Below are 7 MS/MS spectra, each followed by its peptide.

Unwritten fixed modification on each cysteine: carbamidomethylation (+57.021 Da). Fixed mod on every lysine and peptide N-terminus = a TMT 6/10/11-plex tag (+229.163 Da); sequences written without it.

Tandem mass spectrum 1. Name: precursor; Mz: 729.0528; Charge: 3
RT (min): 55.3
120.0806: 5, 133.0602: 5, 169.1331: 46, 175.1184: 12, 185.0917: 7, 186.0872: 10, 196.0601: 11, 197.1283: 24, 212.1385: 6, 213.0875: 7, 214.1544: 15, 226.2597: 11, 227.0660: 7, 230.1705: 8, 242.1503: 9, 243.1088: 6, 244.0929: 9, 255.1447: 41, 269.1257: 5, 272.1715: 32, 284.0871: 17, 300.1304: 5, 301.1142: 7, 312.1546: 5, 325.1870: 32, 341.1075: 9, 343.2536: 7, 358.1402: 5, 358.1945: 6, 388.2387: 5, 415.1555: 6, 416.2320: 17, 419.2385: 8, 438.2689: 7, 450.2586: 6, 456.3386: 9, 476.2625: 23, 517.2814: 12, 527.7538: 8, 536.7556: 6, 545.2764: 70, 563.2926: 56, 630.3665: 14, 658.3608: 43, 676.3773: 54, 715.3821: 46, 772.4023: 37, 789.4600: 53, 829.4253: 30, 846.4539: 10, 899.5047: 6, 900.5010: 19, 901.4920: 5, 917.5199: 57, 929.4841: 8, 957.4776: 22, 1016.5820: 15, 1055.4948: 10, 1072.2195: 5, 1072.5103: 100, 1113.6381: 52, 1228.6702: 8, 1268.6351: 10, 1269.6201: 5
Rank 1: GEELGGGQDPVQLLSGFPR
How sure: 99%
Next best: -
Mods: only the fixed ones | Matched intensity: 87% | Organism: Homo sapiens | Measured neutral mass: 2184.137 Da
Assigned peaks: 120.08 [immonium F], 169.13 [internal-PV-CO], 175.12 [y1], 185.09 [internal-DP-CO], 186.09 [internal-GQ], 197.13 [internal-PV], 213.09 [internal-DP], 214.15 [internal-QL-CO], 230.17 [tag ion], 242.15 [internal-QL], 243.11 [internal-GGQ], 244.09 [internal-QD], 255.14 [y2-NH3], 272.17 [y2], 300.13 [internal-GGGQ], 301.11 [internal-GQD], 312.15 [internal-DPV], 325.19 [internal-PVQ], 388.24 [a2], 416.23 [b2], 419.24 [y3], 438.27 [internal-PVQL], 450.26 [y8-H2O++], 476.26 [y4], 517.28 [a3], 545.28 [b3], 563.29 [y5], 630.37 [a4], 658.36 [b4], 676.38 [y6], 715.38 [b5], 772.40 [b6], 789.46 [y7], 829.43 [b7], 899.50 [y8-H2O], 900.50 [y8-NH3], 917.52 [y8], 929.48 [a8], 957.48 [b8], 1016.58 [y9], 1072.51 [b9], 1113.64 [y10], 1228.67 [y11], 1268.64 [b11]

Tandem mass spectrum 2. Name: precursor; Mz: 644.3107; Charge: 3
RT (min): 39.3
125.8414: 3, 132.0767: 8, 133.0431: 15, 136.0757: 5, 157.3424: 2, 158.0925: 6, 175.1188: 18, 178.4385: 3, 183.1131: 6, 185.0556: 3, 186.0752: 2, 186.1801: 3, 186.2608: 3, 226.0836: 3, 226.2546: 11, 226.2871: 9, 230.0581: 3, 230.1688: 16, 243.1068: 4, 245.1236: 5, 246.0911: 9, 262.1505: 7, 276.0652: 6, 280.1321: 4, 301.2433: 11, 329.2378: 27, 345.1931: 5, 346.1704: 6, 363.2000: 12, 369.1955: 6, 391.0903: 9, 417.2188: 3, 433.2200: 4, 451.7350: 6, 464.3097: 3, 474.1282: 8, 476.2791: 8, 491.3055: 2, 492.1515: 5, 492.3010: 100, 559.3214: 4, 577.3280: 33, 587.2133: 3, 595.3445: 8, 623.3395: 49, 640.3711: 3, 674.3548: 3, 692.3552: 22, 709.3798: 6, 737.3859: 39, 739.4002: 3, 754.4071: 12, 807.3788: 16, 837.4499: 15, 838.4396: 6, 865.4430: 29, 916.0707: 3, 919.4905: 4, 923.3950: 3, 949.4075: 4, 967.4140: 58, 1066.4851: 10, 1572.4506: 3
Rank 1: VYMNQVCDDTITSR
How sure: 99%
Next best: -
Mods: only the fixed ones | Matched intensity: 79% | Organism: Homo sapiens | Measured neutral mass: 1929.910 Da
Assigned peaks: 133.04 [immonium C(cam)], 136.08 [immonium Y], 158.09 [y1-NH3], 175.12 [y1], 230.17 [tag ion], 243.11 [internal-NQ], 245.12 [y2-NH3], 246.09 [internal-MN], 262.15 [y2], 276.07 [internal-CD], 301.24 [a1], 329.24 [b1], 346.17 [y3-NH3], 363.20 [y3], 391.09 [internal-CDD], 464.31 [a2], 476.28 [y4], 492.30 [b2], 559.32 [y5-H2O], 577.33 [y5], 595.34 [a3], 623.34 [b3], 692.36 [y6], 737.39 [b4], 807.38 [y7], 837.45 [a5], 865.44 [b5], 949.41 [y8-H2O], 967.41 [y8], 1066.49 [y9]

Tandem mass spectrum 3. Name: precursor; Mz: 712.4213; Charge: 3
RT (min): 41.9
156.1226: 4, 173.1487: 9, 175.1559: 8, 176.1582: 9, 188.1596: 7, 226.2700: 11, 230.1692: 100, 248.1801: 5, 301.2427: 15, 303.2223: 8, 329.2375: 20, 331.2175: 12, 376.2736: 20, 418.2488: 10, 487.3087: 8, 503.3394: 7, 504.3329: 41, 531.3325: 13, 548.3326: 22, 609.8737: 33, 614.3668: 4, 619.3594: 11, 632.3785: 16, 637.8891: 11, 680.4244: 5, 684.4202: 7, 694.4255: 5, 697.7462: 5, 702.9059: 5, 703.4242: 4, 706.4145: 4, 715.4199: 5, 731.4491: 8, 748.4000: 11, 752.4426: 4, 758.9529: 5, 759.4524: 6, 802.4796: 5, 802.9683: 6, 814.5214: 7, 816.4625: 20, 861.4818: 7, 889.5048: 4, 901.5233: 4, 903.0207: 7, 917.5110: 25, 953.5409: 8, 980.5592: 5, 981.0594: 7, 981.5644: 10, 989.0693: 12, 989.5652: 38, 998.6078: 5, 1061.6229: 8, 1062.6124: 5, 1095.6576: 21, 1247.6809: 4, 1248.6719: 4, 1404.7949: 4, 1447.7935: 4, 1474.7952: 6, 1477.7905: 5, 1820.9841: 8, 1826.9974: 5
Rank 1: TSLTVADKIEDQK
How sure: 99%
Next best: -
Mods: only the fixed ones | Matched intensity: 58% | Organism: Homo sapiens | Measured neutral mass: 2134.242 Da
Assigned peaks: 230.17 [tag ion], 303.22 [a1], 331.22 [b1], 376.27 [y1], 418.25 [b2], 487.31 [y2-NH3], 503.34 [a3], 504.33 [y2], 531.33 [b3], 609.87 [y6++], 614.37 [b4-H2O], 619.36 [y3], 632.38 [b4], 637.89 [b8++], 694.43 [b9++], 702.91 [y8++], 706.41 [p-H2O+++], 715.42 [internal-DKIE], 731.45 [b5], 748.40 [y4], 752.44 [y9++], 758.95 [b10++], 759.45 [b10++ iso1], 802.48 [b6], 802.97 [y10++], 816.46 [b11++], 861.48 [y5], 903.02 [y12++], 917.51 [b7], 1404.79 [y8]

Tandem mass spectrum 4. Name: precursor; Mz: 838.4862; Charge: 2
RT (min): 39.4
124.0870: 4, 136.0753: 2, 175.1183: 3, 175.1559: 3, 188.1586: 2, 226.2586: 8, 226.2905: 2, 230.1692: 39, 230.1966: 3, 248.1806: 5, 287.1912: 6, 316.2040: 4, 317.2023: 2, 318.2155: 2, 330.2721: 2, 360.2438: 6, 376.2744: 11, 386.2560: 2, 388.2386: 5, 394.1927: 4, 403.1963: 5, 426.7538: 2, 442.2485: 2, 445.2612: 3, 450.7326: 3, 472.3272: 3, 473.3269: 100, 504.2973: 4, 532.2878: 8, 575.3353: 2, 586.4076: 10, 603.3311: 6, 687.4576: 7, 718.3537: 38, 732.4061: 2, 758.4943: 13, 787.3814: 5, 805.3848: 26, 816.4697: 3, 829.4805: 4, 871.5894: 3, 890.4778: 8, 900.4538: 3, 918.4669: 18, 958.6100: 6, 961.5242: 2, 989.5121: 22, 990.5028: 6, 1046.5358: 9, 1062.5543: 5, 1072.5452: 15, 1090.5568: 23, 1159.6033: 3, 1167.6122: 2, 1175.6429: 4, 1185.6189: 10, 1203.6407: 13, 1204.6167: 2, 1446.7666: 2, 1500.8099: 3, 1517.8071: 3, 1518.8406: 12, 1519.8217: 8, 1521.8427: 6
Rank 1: GTGSADSIATLPK
How sure: 99%
Next best: -
Mods: only the fixed ones | Matched intensity: 77% | Organism: Homo sapiens | Measured neutral mass: 1674.958 Da
Assigned peaks: 230.17 [tag ion], 287.19 [b1], 360.24 [a2], 376.27 [y1], 388.24 [b2], 445.26 [b3], 473.33 [y2], 504.30 [a4], 532.29 [b4], 575.34 [a5], 586.41 [y3], 603.33 [b5], 687.46 [y4], 718.35 [b6], 758.49 [y5], 787.38 [b7-H2O], 805.38 [b7], 829.48 [p-H2O++], 871.59 [y6], 890.48 [a8], 900.45 [b8-H2O], 918.47 [b8], 958.61 [y7], 989.51 [b9], 1062.55 [a10], 1072.55 [b10-H2O], 1090.56 [b10], 1175.64 [a11], 1185.62 [b11-H2O], 1203.64 [b11]

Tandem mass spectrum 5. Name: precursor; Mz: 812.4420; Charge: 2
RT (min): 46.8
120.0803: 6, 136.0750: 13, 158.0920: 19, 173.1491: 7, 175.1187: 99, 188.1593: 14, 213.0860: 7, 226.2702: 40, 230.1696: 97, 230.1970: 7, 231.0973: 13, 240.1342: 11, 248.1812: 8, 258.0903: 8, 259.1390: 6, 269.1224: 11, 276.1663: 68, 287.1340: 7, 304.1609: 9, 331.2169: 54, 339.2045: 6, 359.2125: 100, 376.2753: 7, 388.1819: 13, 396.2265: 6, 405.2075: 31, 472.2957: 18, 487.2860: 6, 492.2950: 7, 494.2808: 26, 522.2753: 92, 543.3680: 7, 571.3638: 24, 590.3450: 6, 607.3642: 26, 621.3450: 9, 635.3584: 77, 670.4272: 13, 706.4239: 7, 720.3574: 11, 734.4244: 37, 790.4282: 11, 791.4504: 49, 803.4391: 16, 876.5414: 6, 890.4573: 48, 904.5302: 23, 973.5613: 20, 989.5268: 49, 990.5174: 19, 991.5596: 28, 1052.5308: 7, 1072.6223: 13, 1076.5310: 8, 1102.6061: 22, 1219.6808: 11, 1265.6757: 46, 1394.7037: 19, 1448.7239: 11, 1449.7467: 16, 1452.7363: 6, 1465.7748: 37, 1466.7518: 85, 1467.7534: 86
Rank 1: EYIVGLSVETER
How sure: 99%
Next best: -
Mods: only the fixed ones | Matched intensity: 65% | Organism: Homo sapiens | Measured neutral mass: 1622.869 Da
Assigned peaks: 136.08 [immonium Y], 158.09 [y1-NH3], 175.12 [y1], 213.09 [internal-ET-H2O], 230.17 [tag ion], 231.10 [internal-ET], 287.13 [y2-NH3], 304.16 [y2], 331.22 [a1], 359.21 [b1], 388.18 [y3-NH3], 405.21 [y3], 494.28 [a2], 522.28 [b2], 607.36 [a3], 635.36 [b3], 720.36 [y6], 734.42 [b4], 791.45 [b5], 803.44 [p-H2O++], 876.54 [a6], 890.46 [y8], 904.53 [b6], 973.56 [b7-H2O], 989.53 [y9], 991.56 [b7], 1072.62 [b8-H2O], 1102.61 [y10], 1219.68 [b9], 1265.68 [y11], 1449.75 [b11]

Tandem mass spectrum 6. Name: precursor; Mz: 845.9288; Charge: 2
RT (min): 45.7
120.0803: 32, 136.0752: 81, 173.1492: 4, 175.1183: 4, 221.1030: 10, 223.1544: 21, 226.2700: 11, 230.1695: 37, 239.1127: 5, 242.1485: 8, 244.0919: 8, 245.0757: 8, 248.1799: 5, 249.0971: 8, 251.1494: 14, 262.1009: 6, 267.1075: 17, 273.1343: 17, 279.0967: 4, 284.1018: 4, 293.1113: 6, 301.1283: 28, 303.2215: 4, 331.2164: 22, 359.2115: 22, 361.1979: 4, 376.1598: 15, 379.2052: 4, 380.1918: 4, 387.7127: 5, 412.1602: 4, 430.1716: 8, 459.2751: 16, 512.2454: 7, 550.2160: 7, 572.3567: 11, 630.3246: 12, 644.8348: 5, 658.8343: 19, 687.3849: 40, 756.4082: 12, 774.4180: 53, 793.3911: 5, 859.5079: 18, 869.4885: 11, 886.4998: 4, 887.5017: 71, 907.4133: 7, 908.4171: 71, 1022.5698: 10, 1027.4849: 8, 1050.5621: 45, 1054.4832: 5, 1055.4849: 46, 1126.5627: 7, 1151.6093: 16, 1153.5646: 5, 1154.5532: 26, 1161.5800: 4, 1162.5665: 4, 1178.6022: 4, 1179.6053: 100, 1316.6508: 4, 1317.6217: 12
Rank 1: TQIDSLYEHIQD
How sure: 99%
Next best: -
Mods: only the fixed ones | Matched intensity: 64% | Organism: Homo sapiens | Measured neutral mass: 1689.843 Da
Assigned peaks: 136.08 [immonium Y], 223.15 [internal-HI-CO], 230.17 [tag ion], 239.11 [internal-EH-CO], 242.15 [internal-QI], 244.09 [y2-H2O], 245.08 [y2-NH3], 249.10 [internal-EH-H2O], 251.15 [internal-HI], 262.10 [y2], 267.11 [internal-EH], 293.11 [internal-YE], 303.22 [a1], 331.22 [b1], 379.21 [internal-HIQ], 380.19 [internal-EHI], 412.16 [internal-YEH-H2O], 430.17 [internal-YEH], 459.28 [b2], 512.25 [y4], 572.36 [b3], 658.83 [b9++], 687.38 [b4], 756.41 [b5-H2O], 774.42 [b5], 859.51 [a6], 869.49 [b6-H2O], 887.50 [b6], 1022.57 [a7], 1050.56 [b7], 1151.61 [a8], 1162.57 [b8-NH3], 1179.61 [b8], 1316.65 [b9]

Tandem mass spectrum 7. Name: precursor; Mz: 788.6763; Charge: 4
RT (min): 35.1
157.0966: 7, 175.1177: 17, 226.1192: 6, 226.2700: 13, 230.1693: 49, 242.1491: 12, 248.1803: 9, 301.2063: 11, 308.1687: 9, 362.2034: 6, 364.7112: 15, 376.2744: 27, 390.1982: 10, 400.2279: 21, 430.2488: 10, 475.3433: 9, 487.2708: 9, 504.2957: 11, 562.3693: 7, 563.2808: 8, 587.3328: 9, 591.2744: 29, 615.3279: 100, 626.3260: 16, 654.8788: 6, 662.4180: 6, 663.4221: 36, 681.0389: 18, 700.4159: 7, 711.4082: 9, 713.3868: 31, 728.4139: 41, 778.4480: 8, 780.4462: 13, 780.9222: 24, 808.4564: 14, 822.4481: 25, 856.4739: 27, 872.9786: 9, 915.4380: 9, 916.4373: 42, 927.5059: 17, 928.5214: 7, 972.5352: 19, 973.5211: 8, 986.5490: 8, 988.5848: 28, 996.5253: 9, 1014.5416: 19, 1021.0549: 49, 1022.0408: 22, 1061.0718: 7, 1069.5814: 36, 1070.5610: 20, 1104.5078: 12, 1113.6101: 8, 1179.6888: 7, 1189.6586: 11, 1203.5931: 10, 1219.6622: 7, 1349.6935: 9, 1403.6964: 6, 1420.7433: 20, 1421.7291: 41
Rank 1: AEGQLQASPPGAAEGHLEKPVPEPQR
How sure: 99%
Next best: -
Mods: only the fixed ones | Matched intensity: 56% | Organism: Homo sapiens | Measured neutral mass: 3150.676 Da
Assigned peaks: 175.12 [y1], 226.12 [internal-PQ], 230.17 [tag ion], 242.15 [internal-QL], 301.21 [b1], 308.17 [internal-GHL], 400.23 [y3], 430.25 [b2], 487.27 [b3], 587.33 [a4], 615.33 [b4], 626.33 [y5], 654.88 [y9++], 681.04 [y17+++], 700.42 [a5], 711.41 [y10++], 713.39 [y18+++], 728.41 [b5], 808.46 [y12++], 822.45 [y7], 856.47 [b6], 872.98 [y13++], 927.51 [b7], 972.54 [y16++], 986.55 [a8], 996.53 [b8-H2O], 1014.54 [b8], 1021.05 [y17++], 1061.07 [y18-NH3++], 1069.58 [y18++], 1179.69 [y8]

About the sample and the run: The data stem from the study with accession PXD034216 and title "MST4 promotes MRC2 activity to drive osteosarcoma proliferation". The biological material was derived from Homo sapiens. Sample details: strain: SaOS-2; material: osteosarcoma cells; tmt mix: MST4 overexpression and empty vector control, three replicates each. The protein sample was treated with trypsin for digestion. Fragment spectra were generated by HCD and measured on Orbitrap Fusion.